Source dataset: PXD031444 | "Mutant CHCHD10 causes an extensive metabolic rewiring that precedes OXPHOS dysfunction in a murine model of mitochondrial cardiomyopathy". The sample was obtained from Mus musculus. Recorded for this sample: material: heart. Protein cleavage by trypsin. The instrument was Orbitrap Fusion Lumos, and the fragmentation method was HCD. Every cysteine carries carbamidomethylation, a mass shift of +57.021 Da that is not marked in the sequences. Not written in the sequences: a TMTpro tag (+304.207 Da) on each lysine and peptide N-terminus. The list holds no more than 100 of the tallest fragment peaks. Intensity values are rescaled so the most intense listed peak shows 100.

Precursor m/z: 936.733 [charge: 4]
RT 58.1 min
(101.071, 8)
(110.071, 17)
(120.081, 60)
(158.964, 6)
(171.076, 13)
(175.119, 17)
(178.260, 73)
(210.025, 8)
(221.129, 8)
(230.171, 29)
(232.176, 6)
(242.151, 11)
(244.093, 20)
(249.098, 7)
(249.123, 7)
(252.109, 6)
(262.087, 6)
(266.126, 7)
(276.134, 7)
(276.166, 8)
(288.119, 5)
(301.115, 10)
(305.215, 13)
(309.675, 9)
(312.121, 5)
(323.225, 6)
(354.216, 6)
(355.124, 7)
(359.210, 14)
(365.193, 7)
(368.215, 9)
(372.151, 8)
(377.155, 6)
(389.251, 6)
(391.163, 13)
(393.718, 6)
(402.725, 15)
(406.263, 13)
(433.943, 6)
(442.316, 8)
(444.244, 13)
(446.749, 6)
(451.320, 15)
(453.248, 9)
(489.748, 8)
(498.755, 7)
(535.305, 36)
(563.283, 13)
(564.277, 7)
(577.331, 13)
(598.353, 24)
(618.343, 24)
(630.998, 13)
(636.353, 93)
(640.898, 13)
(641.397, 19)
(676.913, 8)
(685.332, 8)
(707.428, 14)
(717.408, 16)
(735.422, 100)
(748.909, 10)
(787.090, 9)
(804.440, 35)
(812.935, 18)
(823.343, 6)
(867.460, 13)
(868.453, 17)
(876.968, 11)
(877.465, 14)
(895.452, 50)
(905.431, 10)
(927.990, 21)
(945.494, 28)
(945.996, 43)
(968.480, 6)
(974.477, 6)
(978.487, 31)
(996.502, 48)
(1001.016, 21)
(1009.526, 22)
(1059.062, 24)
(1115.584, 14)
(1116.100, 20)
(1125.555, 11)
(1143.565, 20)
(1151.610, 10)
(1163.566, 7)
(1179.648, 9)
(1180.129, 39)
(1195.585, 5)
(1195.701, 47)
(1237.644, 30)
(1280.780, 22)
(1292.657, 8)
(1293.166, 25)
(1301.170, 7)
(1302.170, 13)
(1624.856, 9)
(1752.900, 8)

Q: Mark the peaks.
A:
- y1 +R, 175.119
- y2 +T, 276.166
- y3 +I, 389.251
- y5 +ST, 577.331
- y8 +GKE, 1195.701
- y8++, 598.353
- y10++ +WD, 748.909
- y11 +Q, 1624.856
- y11++, 812.935
- y12++ +Q, 876.968
- y13++ +H, 945.494
- y14++ +Q, 1009.526
- y15++ +V, 1059.062
- y20++, 1301.170
- b1 +T, 406.263
- b2 +E, 535.305
- b3 +T, 636.353
- b4 +V, 735.422
- b5 +C, 895.452
- b6 +T, 996.502
- b7 +F, 1143.565
- y12-NH3++, 868.453
- y14-NH3++, 1001.016
- y20-NH3++, 1292.657
- b3-H2O, 618.343
- b4-H2O, 717.408
- b6-H2O, 978.487
- b7-H2O, 1125.555
- a4, 707.428
- a5, 867.460
- int. TF-CO, 221.129
- int. GAL, 242.151
- int. QD, 244.093
- int. TF, 249.123
- int. CT, 262.087
- int. QH, 266.126
- int. FQ, 276.134
- int. QDG, 301.115
- int. VQH, 365.193
- int. QDGA, 372.151
- int. FQD, 391.163
- imm. Q, 101.071
- imm. H, 110.071
- imm. F, 120.081
- whole tag, 305.215
- y12++ 13C, 877.465
- y13++ 13C, 945.996

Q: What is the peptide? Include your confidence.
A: TETVCTFQDGALVQHQQWDGKESTITR
Chance of being right: 99%

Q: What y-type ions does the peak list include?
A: y1, y2, y3, y5, y8, y10, y11, y12, y13, y14, y15 and y20.

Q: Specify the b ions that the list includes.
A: b1, b2, b3, b4, b5, b6 and b7.

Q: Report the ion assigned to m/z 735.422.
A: For m/z 735.422, the assignment is b4: the first 4 residues (TETV), charge 1+.